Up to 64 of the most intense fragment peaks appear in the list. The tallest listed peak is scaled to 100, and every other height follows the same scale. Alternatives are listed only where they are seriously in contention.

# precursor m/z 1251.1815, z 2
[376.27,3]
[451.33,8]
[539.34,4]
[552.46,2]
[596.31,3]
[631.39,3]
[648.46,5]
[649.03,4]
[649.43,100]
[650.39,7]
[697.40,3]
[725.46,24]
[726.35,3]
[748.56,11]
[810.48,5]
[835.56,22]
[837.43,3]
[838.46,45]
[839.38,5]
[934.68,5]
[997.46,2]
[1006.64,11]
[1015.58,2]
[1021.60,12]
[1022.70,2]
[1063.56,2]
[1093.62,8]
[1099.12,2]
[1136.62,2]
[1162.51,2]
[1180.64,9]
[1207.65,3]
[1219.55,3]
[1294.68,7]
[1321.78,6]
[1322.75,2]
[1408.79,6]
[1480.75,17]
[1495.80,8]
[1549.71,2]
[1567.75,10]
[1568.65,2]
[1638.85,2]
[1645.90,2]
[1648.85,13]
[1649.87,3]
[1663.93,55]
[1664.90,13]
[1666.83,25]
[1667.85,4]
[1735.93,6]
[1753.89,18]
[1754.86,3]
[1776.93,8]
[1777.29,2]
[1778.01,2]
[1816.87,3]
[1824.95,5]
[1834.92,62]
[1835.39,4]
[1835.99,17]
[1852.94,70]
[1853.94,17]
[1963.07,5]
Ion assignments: b1 at 376.27, y1 at 451.33, b2 at 539.34, y2 at 552.46, b3 at 596.31, y3-H2O at 631.39, y3 at 649.43, y3+i at 650.39, a4 at 697.40, b4 at 725.46, b4+i at 726.35, y4 or y12^2 at 748.56, a5 at 810.48, y5 at 835.56, b5 at 838.46, b5+i at 839.38, y6 at 934.68, b7 at 1006.64, y7 at 1021.60, y7+i at 1022.70, b8 at 1093.62, b9-H2O at 1162.51, b9 at 1180.64, y8 at 1207.65, b10-H2O at 1219.55, b11 at 1294.68, y10 at 1321.78, y10+i at 1322.75, y11 at 1408.79, b12 at 1480.75, y12 at 1495.80, b13 at 1567.75, b13+i at 1568.65, a14 at 1638.85, y14-H2O at 1645.90, b14-H2O at 1648.85, y14 at 1663.93, y14+i at 1664.90, b14 at 1666.83, b14+i at 1667.85, b15-H2O at 1735.93, b15 at 1753.89, b15+i at 1754.86, y15 at 1776.93, a16 at 1824.95, b16-H2O at 1834.92, b16 at 1852.94, b16+i at 1853.94, y17 at 1963.07
Hits:
1) [TMTpro]-AYGELPASSGGWSVSVPTK[TMTpro], 99%
Modified residues: a TMTpro tag on the N-terminus and a TMTpro tag on K19
Calculated monoisotopic mass: 2500.3459 Da
Error: +1.0 ppm
Bonds covered: 16 of 18
From protein: Peptidase S8/S53 domain-containing protein (KY5_5080, A0A291QEW0)
Residues: 829-847
Taxon: Streptomyces formicae
Measured neutral mass: 2500.348 Da
Order taken from the database: P6-A7

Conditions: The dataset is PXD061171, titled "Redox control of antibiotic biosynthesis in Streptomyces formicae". The sample derives from Streptomyces formicae. Recorded for this sample: material: whole-cell biomass; medium: SFM agar; time: 5 days growth. The protease used was trypsin. Fragmentation: CID; instrument: Orbitrap Eclipse. Fragment tolerance: 0.5 m/z.